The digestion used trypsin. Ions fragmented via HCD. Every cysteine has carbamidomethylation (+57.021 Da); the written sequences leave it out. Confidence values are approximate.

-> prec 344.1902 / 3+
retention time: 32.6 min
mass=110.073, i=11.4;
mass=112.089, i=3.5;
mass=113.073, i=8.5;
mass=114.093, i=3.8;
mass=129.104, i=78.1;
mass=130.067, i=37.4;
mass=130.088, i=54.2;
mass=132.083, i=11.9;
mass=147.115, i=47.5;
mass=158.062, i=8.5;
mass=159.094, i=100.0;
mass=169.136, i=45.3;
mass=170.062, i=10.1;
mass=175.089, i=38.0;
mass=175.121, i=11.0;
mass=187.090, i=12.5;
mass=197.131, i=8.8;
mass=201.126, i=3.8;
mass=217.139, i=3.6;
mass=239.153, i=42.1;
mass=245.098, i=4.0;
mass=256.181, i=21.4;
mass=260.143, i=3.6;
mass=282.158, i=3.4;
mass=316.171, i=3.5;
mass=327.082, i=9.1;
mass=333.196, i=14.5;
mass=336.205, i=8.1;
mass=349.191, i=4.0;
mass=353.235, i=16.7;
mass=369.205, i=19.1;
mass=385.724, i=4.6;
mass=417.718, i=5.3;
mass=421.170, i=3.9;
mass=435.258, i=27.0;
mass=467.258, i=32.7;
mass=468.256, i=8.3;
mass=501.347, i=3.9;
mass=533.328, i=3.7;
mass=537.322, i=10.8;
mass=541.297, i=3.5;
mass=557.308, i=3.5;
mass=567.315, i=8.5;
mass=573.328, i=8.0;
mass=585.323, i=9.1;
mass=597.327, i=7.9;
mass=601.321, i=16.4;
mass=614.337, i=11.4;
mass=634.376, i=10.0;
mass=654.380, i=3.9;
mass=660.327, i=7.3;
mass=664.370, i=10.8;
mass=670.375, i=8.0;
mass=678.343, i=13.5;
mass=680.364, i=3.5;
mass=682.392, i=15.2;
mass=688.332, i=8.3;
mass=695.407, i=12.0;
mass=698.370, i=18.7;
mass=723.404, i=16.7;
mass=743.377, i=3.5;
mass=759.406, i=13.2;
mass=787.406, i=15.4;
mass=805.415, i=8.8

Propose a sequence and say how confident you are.
PVRPM[Oxidation]TWK, almost certain, 99%

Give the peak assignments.
147.12	y1
333.20	y2
678.34	y5
467.26	y7(2+)
197.13	b2
353.24	b3
597.33	b5
698.37	b6
129.10	y1-H2O
130.09	y1-NH3
316.17	y2-NH3
614.34	y5-CH4SO
660.33	y5-H2O
435.26	y7-CH4SO(2+)
336.21	b3-NH3
533.33	b5-CH4SO
634.38	b6-CH4SO
680.36	b6-H2O
169.14	a2
670.38	a6
112.09	imm. R-NH3
159.09	imm. W